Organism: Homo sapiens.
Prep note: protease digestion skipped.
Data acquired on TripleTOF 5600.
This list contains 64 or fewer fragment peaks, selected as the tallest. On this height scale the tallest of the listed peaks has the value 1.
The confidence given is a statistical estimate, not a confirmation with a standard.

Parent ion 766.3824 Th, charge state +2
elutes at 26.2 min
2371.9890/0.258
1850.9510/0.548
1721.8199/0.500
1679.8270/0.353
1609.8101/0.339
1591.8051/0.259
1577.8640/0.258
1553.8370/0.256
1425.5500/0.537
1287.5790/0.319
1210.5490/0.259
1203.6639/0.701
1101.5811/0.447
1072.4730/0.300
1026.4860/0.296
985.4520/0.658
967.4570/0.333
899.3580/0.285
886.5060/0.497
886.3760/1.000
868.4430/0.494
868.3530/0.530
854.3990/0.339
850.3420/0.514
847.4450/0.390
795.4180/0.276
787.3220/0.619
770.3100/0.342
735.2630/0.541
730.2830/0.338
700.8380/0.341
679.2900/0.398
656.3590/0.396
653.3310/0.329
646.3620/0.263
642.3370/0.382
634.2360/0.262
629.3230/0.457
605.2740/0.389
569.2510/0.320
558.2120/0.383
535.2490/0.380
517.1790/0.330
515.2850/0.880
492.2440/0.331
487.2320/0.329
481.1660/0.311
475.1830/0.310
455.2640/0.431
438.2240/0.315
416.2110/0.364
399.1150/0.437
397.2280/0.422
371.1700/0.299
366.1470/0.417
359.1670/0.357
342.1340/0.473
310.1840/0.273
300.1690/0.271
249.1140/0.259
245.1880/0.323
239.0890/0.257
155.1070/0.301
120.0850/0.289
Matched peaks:
245.1880 → y_2+ +LI
646.3620 → y_6+
558.2120 → b_5+
730.2830 → b_7+ +TA
787.3220 → b_8+ +G
886.3760 → b_9+ +V
985.4520 → b_10+ +V
1072.4730 → b_11+ +S
1287.5790 → b_13+ +TN
770.3100 → b_8-NH3+
967.4570 → b_10-H2O+
Rank 1: NGQEETAGVVSTNLI (90%)
Calculated mass: 1530.7526 Da | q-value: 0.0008 | From protein: HLA class II histocompatibility antigen, DP beta 1 chain (HLA-DPB1, P04440) | Protein's organism: Homo sapiens | Observed mass: 1530.750 Da | Order not fixed by the main ion series: N1-E5, T6-A7, T12-N13